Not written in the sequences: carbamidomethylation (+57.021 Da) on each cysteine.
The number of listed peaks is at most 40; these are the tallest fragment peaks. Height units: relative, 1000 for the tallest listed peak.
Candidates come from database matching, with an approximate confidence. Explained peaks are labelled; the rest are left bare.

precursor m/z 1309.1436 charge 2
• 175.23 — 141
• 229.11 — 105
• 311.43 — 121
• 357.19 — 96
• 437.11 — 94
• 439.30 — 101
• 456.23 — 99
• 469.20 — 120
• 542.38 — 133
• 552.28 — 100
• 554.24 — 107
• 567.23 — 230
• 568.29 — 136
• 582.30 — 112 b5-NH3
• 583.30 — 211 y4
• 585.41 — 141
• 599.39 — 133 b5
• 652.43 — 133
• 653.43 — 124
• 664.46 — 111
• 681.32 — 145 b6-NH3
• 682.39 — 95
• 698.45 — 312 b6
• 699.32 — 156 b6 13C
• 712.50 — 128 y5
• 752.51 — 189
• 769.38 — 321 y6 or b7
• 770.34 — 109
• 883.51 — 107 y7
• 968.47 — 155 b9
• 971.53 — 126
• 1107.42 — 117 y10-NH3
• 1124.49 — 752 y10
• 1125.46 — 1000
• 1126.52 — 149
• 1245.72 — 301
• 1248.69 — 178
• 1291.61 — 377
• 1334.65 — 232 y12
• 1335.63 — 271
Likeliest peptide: IEQNNVAQATTIPIPGSNGEFAW[Dioxidation]K - 0.40; something else - 0.60

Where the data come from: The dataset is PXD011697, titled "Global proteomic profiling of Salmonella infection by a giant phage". Sample details: organism: Salmonella enterica serovar Typhimurium; material: cells; medium: M9CA medium with glucose. Proteolysis: trypsin. Tandem mass spectra were obtained on Orbitrap Fusion Lumos. Low-resolution MS/MS; allow 0.5 m/z on fragment masses.